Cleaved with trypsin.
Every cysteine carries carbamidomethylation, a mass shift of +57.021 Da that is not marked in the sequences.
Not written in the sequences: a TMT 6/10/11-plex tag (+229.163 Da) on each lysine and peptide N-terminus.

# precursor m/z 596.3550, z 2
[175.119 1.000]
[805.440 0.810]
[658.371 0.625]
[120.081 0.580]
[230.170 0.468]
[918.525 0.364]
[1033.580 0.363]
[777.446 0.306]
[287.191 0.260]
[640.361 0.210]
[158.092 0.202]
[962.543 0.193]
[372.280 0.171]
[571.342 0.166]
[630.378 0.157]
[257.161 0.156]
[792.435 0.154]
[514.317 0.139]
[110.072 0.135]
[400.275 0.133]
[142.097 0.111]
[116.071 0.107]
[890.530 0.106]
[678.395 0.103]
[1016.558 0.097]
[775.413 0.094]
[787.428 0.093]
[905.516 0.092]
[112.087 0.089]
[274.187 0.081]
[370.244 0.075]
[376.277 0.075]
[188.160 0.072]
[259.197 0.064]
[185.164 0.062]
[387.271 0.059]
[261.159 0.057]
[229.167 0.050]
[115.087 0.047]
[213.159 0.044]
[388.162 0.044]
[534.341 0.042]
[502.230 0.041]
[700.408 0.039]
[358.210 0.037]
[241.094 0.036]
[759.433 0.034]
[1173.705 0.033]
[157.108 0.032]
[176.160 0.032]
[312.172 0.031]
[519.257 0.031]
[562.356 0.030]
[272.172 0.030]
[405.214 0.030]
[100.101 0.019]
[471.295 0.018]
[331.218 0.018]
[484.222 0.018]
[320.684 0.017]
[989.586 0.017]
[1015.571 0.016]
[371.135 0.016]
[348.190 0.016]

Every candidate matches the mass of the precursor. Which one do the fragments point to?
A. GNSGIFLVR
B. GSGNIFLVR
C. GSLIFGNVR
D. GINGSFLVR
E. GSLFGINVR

Option: D; peptide: GINGSFLVR. A count of matched b and y ions gives 9 for A, 9 for B, 5 for C, 14 for D and 5 for E.

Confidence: 99%
Marked peaks:
m/z 112.087: imm(R-NH3)
m/z 120.081: imm(F)
m/z 157.108: y1-H2O
m/z 158.092: y1-NH3
m/z 175.119: y1
m/z 185.164: LV-CO internal
m/z 213.159: LV internal
m/z 230.170: whole tag
m/z 257.161: y2-NH3
m/z 259.197: a1
m/z 261.159: FL internal
m/z 274.187: y2
m/z 287.191: b1
m/z 348.190: SFL internal
m/z 370.244: y3-NH3
m/z 372.280: a2
m/z 387.271: y3
m/z 400.275: b2
m/z 405.214: GSFL internal
m/z 514.317: b3
m/z 534.341: y4
m/z 571.342: b4
m/z 630.378: a5
m/z 640.361: b5-H2O
m/z 658.371: b5
m/z 678.395: y6
m/z 775.413: y7-NH3
m/z 777.446: a6
m/z 787.428: b6-H2O
m/z 792.435: y7
m/z 805.440: b6
m/z 890.530: a7
m/z 905.516: y8
m/z 918.525: b7